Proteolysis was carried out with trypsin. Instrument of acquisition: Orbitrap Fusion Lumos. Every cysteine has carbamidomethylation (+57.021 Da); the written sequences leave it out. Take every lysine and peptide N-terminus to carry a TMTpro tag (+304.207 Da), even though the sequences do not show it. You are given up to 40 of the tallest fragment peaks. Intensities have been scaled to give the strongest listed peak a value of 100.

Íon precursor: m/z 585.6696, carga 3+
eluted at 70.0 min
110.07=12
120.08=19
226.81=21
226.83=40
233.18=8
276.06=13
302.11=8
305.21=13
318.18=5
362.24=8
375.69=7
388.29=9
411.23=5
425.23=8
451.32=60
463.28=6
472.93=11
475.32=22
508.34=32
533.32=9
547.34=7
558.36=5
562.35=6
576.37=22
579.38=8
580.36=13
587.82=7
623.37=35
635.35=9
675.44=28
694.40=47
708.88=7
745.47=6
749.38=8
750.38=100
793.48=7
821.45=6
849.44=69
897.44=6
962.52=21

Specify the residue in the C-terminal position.
Residue: lysine (K).

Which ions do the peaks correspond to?
b4+ = 750.38, b5+ = 849.44, y1+ = 451.32, y4+ = 694.40, y3+ = 623.37, y2+ = 508.34, b2+ = 475.32, b6+ = 962.52, int CD = 276.06, intact tag = 305.21, b3+ = 635.35, b1+ = 362.24, y5+ = 793.48, a5+ = 821.45

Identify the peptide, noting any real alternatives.
GICDVLVAN(+0.98)GK
How sure: 99%
Alternative assignments: n/a

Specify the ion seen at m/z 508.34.
It is y2+ at m/z 508.34: the last 2 residues (GK), charge 1+.

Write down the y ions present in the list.
y1, y2, y3, y4 and y5.

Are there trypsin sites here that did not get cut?
Zero missed sites.